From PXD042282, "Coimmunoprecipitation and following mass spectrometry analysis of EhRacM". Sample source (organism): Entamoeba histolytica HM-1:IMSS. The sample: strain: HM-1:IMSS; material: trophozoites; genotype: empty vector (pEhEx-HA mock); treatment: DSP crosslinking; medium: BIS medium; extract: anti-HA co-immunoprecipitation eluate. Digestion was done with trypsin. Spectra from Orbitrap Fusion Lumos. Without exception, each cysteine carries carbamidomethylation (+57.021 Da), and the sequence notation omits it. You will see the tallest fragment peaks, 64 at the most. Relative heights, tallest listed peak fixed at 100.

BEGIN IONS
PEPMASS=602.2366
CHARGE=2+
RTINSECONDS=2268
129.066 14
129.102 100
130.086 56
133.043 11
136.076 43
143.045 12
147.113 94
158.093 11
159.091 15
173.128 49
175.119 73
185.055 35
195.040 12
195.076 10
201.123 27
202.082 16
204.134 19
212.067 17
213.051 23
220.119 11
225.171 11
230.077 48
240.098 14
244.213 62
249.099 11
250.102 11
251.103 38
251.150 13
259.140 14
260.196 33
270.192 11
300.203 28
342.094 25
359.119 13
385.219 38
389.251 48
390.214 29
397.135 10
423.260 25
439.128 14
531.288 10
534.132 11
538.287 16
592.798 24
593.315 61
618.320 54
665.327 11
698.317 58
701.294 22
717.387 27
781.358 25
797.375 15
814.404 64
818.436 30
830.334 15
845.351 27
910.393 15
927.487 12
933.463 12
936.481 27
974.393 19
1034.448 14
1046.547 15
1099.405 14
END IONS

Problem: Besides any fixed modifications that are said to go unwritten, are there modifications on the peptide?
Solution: Yes; oxidation on M4.

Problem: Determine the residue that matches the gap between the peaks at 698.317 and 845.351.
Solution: Spacing 147.034 -> methionine (M) with oxidation, residue mass 147.035.

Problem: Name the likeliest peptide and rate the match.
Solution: {"DNEM(ox)CDYLK": 0.99}

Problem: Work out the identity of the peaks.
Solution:
* 147.113 = y1 +K
* 260.196 = y2 +L
* 423.260 = y3 +Y
* 538.287 = y4 +D
* 698.317 = y5 +C
* 845.351 = y6 +M(ox)
* 974.393 = y7 +E
* 230.077 = b2 +DN
* 359.119 = b3 +E
* 129.102 = y1-18
* 130.086 = y1-17
* 781.358 = y6-64
* 910.393 = y7-64
* 212.067 = b2-18
* 213.051 = b2-17
* 342.094 = b3-17
* 202.082 = a2
* 439.128 = internal CDY
* 133.043 = Imm-C(cam)
* 136.076 = Imm-Y
Apparently also in the isolation window: RLDVAGSDITR/2 at m/z 601.83, with y1 175.119, b2 270.192, b3 385.219, y3 389.251, b8 814.404, y8 818.436, b9 927.487, y9 933.463, y10 1046.547